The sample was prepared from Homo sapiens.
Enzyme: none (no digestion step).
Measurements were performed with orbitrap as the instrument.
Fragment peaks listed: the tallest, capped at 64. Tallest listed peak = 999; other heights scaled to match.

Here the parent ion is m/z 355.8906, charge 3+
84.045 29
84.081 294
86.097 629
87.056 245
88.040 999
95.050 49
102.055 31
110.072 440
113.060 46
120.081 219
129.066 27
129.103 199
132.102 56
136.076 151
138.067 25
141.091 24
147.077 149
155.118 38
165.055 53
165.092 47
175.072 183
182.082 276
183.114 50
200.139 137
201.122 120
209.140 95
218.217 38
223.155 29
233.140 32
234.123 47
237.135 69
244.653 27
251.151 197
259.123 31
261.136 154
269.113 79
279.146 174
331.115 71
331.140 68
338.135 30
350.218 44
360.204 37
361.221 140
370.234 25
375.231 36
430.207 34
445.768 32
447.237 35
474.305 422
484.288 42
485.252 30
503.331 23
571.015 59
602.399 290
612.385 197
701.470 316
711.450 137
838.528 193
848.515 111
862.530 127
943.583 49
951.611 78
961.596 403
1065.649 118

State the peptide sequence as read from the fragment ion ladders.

Precursor (3+) at m/z 355.8906: neutral mass 1064.650 Da.

y ions in order from the C-terminus, measured from water plus a proton (19.018):
y 361.221: +342.203 = residues not identified by this step
y 474.305: +113.084 = L/I
y 602.399: +128.094 = K
y 701.470: +99.071 = V
y 838.528: +137.058 = H
y 951.611: +113.083 = L/I
From: last y ion; to: whole peptide (MH+); difference: 114.05 = N

These steps get as far as NLHVKL<342.203>, leaving the gaps open. L is written for L/I.

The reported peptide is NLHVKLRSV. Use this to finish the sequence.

RSV weighs 342.202, for the gap of 342.203.
The whole peptide comes to 1064.645 Da, against 1064.650 measured.

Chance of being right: 99%
Peak assignments:
imm L/I	86.097
imm H	110.072
y4	474.305
y6	701.470
imm K-NH3	84.081
y5	602.399
a1	87.056
y7	838.528
y3	361.221
a2	200.139
parent	1065.649
y8	951.611
parent-NH3 3+	350.218
b4-NH3	447.237